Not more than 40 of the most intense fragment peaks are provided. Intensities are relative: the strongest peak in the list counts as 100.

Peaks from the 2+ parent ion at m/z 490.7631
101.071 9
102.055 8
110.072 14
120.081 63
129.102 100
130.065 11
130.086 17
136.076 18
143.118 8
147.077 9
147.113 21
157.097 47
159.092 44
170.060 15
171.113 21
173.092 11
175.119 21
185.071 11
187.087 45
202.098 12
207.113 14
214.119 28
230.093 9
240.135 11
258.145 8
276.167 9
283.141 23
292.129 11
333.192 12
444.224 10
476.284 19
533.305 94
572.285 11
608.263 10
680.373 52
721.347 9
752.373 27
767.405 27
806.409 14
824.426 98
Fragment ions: y1 175.119, y2 276.167, y4 476.284, y5 533.305, y6 680.373, y7 767.405, y8 824.426, b1 157.097, b2 214.119, b8 806.409, b3-H2O 283.141, a1 129.102, int. GSI-H2O 240.135, int. GSI 258.145, int. GSF 292.129, imm F 120.081
Proposed peptide: (carb)-LGSFGSITR [0.99]
Molecular formula: C42H69N13O14
Calculated monoisotopic mass: 979.5087 Da
Taxon: Homo sapiens
Neutral mass: 979.512 Da

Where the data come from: Sample source (organism): Homo sapiens. Recorded for this sample: material: cell line; strain: SNU119. Proteins were cut into peptides with trypsin. Precursors were fragmented using HCD.